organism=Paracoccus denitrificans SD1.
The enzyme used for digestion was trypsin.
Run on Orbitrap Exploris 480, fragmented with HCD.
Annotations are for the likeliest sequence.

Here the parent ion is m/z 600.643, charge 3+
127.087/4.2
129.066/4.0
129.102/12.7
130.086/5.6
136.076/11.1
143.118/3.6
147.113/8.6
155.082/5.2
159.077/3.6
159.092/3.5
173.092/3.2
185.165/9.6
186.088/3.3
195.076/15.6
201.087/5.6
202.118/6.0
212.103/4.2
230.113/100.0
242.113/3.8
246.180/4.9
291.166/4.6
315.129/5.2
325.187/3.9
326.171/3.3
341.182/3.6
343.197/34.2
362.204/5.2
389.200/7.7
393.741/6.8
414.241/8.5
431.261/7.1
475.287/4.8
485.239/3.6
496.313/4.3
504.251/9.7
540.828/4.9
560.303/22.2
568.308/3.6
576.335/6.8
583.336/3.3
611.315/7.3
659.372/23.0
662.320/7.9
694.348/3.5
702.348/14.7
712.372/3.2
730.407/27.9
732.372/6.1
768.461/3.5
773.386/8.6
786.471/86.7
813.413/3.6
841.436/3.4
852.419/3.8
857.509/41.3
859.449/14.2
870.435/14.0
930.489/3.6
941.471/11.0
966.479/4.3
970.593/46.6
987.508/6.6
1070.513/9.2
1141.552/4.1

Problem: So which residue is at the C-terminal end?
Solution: Lysine, i.e. K.

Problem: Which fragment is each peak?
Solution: [(147.11, "y1"), (246.18, "y2"), (431.26, "y4"), (560.30, "y5"), (659.37, "y6"), (730.41, "y7"), (859.45, "y8"), (930.49, "y9"), (987.51, "y10"), (611.32, "b5"), (712.37, "b6"), (813.41, "b7"), (870.44, "b8"), (941.47, "b9"), (1070.51, "b10"), (1141.55, "b11"), (129.10, "y1-H2O"), (130.09, "y1-NH3"), (841.44, "y8-H2O"), (852.42, "b8-H2O"), (212.10, "internal TGA-H2O"), (230.11, "internal TGA"), (315.13, "internal ENA"), (136.08, "immonium Y")]

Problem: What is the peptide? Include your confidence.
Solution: KTAFYTTGAEAVENAVK
How sure: 99%

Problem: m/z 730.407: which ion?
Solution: It is y7 at m/z 730.407: the last 7 residues (AVENAVK), charge 1+.

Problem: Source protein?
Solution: 4-aminobutyrate aminotransferase apoenzyme (Pden_2338, A1B4I5), residues 101 to 117.

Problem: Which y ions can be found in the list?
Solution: y1, y2, y4, y5, y6, y7, y8, y9 and y10.